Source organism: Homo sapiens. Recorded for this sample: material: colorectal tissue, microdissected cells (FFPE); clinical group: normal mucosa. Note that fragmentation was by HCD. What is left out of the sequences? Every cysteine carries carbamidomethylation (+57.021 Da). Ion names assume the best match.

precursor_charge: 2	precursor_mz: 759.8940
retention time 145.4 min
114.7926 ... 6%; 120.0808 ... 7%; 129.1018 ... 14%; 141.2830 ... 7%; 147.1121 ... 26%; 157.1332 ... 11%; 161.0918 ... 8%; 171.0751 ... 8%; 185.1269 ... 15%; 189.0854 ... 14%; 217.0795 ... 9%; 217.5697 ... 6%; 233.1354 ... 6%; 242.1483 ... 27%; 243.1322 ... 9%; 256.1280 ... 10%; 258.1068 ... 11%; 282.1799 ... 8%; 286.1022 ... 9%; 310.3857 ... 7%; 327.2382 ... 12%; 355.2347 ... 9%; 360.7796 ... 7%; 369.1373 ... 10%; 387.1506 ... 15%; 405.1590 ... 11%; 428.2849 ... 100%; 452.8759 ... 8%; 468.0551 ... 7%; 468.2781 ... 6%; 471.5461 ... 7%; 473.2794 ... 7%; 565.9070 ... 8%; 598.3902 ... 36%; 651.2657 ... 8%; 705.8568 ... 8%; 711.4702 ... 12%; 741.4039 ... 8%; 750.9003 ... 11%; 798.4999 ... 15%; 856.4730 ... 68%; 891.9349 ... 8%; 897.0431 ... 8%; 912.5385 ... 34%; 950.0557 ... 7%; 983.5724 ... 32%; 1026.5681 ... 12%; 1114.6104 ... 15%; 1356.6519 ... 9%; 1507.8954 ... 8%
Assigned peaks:
147.1121  y1+ +K
428.2849  y4+ +PAL
598.3902  y6+ +GL
711.4702  y7+ +L
798.4999  y8+ +S
912.5385  y9+ +N
983.5724  y10+ +A
1114.6104  y11+ +M
189.0854  b2+ +TS
405.1590  b4+ +SE
129.1018  y1-H2O+
171.0751  b2-H2O+
258.1068  b3-H2O+
387.1506  b4-H2O+
161.0918  a2+
750.9003  p-H2O++
157.1332  int(AL-CO)
185.1269  int(AL)
217.0795  int(SE)
282.1799  int(LPA)
Suggested sequence: TSSEMANSLGLPALK
Assignment confidence: confident, 99%
Mods: none
Mass error: -1.6 ppm
Matched intensity: 56%
Backbone bonds with an ion: 9 of 14
Organism: Homo sapiens
Neutral mass: 1517.773 Da
Order not fixed by the main ion series: T1-S2, S3-E4, G10-L11, P12-L14